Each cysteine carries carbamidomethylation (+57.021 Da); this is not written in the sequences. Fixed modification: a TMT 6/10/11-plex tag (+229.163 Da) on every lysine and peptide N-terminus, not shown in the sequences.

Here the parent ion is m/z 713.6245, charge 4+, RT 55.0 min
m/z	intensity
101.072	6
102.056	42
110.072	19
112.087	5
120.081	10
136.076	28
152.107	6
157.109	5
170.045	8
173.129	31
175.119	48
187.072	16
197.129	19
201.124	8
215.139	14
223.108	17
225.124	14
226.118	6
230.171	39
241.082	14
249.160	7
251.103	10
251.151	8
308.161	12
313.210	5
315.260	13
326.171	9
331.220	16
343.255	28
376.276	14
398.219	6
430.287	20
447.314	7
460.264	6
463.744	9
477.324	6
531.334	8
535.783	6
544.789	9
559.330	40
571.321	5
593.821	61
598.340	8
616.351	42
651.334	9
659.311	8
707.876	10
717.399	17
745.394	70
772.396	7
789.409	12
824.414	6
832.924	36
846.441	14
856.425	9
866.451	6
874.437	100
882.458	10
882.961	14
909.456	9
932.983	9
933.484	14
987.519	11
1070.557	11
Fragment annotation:
m/z 175.12: y1 +R
m/z 331.22: y2 +R
m/z 460.26: y3 +E
m/z 226.12: y5+++ +SE
m/z 463.74: y7++ +HL
m/z 593.82: y9++ +FL
m/z 651.33: y10++ +D
m/z 707.88: y11++ +I
m/z 832.92: y13++ +SY
m/z 882.46: y14++ +V
m/z 932.98: y15++ +T
m/z 343.26: b1 +I
m/z 430.29: b2 +S
m/z 559.33: b3 +E
m/z 616.35: b4 +G
m/z 745.39: b5 +E
m/z 874.44: b6 +E
m/z 987.52: b7 +L
m/z 157.11: y1-H2O
m/z 313.21: y2-H2O
m/z 659.31: y5-NH3
m/z 772.40: y6-NH3
m/z 909.46: y7-NH3
m/z 824.41: y13-NH3++
m/z 598.34: b4-H2O
m/z 856.43: b6-H2O
m/z 1070.56: b8-H2O
m/z 315.26: a1
m/z 531.33: a3
m/z 717.40: a5
m/z 846.44: a6
m/z 173.13: internal-TV-CO
m/z 187.07: internal-EG
m/z 197.13: internal-LT-H2O
m/z 201.12: internal-TV
m/z 215.14: internal-LT
m/z 223.11: internal-SY-CO
m/z 251.10: internal-SY
m/z 251.15: internal-LH
m/z 398.22: internal-FLH
m/z 102.06: imm E
m/z 110.07: imm H
m/z 112.09: imm R-NH3
m/z 120.08: imm F
m/z 136.08: imm Y
m/z 230.17: cleaved tag
m/z 882.96: y14++ isotope
m/z 933.48: y15++ isotope
Leading candidate: ISEGEELTVSYIDFLHLSEERR
Match confidence: near certain, 99%
Formula: C123[13C]4H200N31[15N]O42
Monoisotopic mass: 2850.4602 Da
Mass error: +3.0 ppm
Matched intensity: 87%
Backbone bonds with an ion: 17 of 21
Taxon: Mus musculus
Observed mass: 2850.469 Da
Residues whose order the peaks leave open: S10-Y11, F14-L15, H16-L17, S18-E19

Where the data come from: This one is from Mus musculus. Sample conditions: strain: C57BL/6 background; material: tibialis anterior muscle; health: mixed: healthy and Duchenne muscular dystrophy models; time: 80 weeks of age; multiplexed genotypes: wild type, mdx, mdx52 (3 mice each); fraction: IEF fraction 39. The proteins underwent trypsin digestion. Recorded with HCD fragmentation (instrument: Q Exactive).